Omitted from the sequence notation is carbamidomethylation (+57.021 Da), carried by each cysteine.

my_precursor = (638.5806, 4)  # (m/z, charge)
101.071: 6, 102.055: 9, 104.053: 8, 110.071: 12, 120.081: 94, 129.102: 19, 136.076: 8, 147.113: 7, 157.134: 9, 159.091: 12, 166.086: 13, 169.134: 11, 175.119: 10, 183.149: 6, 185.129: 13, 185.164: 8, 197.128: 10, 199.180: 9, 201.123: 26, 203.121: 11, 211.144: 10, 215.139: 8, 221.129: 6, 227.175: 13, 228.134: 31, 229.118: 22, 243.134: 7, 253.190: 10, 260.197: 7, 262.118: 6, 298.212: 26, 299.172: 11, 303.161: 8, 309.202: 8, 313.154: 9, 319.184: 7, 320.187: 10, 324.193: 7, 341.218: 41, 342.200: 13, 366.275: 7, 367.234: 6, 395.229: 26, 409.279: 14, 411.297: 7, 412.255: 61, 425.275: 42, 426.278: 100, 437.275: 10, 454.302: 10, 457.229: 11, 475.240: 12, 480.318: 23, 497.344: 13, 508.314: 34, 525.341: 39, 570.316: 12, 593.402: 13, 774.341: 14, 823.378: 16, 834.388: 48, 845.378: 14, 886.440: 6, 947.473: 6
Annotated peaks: 175.12 (y1 +R), 475.24 (y3 +YH), 834.39 (y6 +PFD), 947.47 (y7 +I), 229.12 (b2 +ID), 342.20 (b3 +L), 570.32 (b5 +LD), 457.23 (y3-H2O), 324.19 (b3-H2O), 437.28 (b4-H2O), 201.12 (a2), 409.28 (internal-LVPV), 101.07 (imm(Q)), 102.06 (imm(E)), 104.05 (imm(M)), 110.07 (imm(H)), 120.08 (imm(F)), 136.08 (imm(Y))
Top candidate: IDLLDLVPVTEQMHIPFDYHR
Match confidence: strong, 90%
Modified residues: none | Cleavages seen: 7 of 20 | Protein match: K Homology domain-containing protein (NEMVEDRAFT_v1g211503, A7SFJ6) | Location: 855-875 | Species: Nematostella vectensis

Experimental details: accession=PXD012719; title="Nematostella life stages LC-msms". Origin (species): Nematostella vectensis. Digestion: trypsin. MS/MS acquired on Q Exactive. Where isotope peaks gave a fragment's charge, it was converted to its singly charged m/z.